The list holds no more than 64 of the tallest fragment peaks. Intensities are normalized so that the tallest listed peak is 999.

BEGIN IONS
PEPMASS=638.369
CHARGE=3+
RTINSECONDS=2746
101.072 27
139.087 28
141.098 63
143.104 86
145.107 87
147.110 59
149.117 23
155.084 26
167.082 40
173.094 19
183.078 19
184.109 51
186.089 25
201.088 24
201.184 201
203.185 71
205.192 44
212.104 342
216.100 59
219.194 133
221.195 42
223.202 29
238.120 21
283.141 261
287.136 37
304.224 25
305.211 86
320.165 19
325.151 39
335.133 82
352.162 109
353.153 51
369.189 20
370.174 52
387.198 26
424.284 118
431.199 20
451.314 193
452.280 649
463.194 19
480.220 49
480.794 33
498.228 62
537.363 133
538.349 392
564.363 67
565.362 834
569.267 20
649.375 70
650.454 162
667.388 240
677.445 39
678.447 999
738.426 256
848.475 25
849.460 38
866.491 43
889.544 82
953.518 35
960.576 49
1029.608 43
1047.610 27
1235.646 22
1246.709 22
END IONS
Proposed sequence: [iTRAQ8plex]-FLIPNASQAESK[iTRAQ8plex]
Conf.: 99%
Elemental formula: C72[13C]14H141N21[15N]2O25 | Backbone bonds with an ion: 10 of 11 | Protein: 14-3-3 protein zeta/delta (YWHAZ, P63104) | Species: Homo sapiens | Order taken from the database: P4-N5
Assigned peaks:
451.314 y1+
538.349 y2+
667.388 y3+
738.426 y4+
866.491 y5+
953.518 y6+
1235.646 y9+
452.280 b1+
565.362 b2+
678.447 b3+
889.544 b5+
960.576 b6+
1047.610 b7+
1246.709 b9+
649.375 y3-H2O+
848.475 y5-H2O+
849.460 y5-NH3+
1029.608 b7-H2O+
424.284 a1+
537.363 a2+
650.454 a3+
183.078 internal AE-H2O
184.109 internal PN-CO
186.089 internal NA
201.088 internal AE
212.104 internal PN
283.141 internal PNA
287.136 internal ASQ
370.174 internal PNAS
498.228 internal PNASQ
569.267 internal PNASQA
305.211 whole tag

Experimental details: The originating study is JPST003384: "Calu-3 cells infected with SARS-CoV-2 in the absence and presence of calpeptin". The origin of the sample is Homo sapiens. Experimental condition: strain: Calu-3; material: cells. The digest was prepared with trypsin. Instrument = TripleTOF 5600.